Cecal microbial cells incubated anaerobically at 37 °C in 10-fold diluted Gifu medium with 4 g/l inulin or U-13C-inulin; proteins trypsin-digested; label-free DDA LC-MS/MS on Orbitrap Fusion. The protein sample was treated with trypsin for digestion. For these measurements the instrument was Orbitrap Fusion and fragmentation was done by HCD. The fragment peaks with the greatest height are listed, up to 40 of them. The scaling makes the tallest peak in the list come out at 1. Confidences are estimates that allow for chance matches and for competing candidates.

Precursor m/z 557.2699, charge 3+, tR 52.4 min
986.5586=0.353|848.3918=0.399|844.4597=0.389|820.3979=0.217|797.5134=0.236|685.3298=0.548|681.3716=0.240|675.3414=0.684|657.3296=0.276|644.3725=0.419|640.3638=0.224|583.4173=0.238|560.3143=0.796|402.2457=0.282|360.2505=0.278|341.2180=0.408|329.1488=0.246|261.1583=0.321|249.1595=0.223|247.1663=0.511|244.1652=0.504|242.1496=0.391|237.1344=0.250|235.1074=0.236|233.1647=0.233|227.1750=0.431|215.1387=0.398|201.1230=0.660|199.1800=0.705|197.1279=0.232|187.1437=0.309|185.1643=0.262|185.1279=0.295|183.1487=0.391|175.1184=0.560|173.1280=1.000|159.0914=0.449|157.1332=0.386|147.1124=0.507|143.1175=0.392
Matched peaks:
175.1184: y1
402.2457: y3
560.3143: y5
675.3414: y6
237.1344: b2
685.3298: b6
848.3918: b7
657.3296: y6-H2O
820.3979: a7
Proposed peptides:
- VHYGLDYFDGTLNR (confident, 99%)
Chemical formula: C76H108N20O23
Calculated monoisotopic mass: 1668.7896 Da
Precursor mass error: -1.0 ppm
Explained intensity: 25%
Backbone bonds with an ion: 7 of 13
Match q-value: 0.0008
Measured neutral mass: 1668.788 Da
Residues whose order the peaks leave open: V1-H2, Y3-D6, G10-T11, L12-N13